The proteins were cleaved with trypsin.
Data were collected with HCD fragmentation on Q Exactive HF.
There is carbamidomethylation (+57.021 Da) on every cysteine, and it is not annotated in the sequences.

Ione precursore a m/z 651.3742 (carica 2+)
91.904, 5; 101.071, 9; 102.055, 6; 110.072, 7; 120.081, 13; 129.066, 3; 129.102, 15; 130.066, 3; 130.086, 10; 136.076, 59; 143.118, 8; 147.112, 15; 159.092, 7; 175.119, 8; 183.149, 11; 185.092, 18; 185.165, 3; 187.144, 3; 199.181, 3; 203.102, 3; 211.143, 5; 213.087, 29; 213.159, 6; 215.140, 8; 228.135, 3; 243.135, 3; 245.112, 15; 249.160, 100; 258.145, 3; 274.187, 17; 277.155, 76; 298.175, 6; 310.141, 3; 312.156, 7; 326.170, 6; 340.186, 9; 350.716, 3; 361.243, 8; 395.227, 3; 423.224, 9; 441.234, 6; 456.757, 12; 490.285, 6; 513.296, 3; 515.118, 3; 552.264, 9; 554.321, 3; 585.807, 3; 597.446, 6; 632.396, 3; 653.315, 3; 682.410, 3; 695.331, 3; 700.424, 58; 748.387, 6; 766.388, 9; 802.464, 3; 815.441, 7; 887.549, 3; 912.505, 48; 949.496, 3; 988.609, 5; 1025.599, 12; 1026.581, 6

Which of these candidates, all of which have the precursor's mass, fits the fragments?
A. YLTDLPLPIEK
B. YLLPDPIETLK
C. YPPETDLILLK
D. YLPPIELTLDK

YLLPDPIETLK, labeled B. Matching b and y ions: 5 for A, 11 for B, 1 for C and 4 for D.

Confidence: almost certain, 99%
Peak annotations: y1 147.112 | y3 361.243 | y4 490.285 | y6 700.424 | y6^2+ 350.716 | y7 815.441 | y8 912.505 | y8^2+ 456.757 | y9 1025.599 | y9^2+ 513.296 | b2 277.155 | y1-18 129.102 | y1-17 130.086 | y6-18 682.410 | a2 249.160 | int LP-28 183.149 | int PD-28 185.092 | int TL-28 187.144 | int LP 211.143 | int PD 213.087 | int TL 215.140 | int IE 243.135 | int PDP 310.141 | int LPD 326.170 | int PIE 340.186 | int LPDP 423.224 | int PIET 441.234 | int PDPIE 552.264 | int PIETL 554.321 | int PDPIET 653.315 | immonium E 102.055 | immonium Y 136.076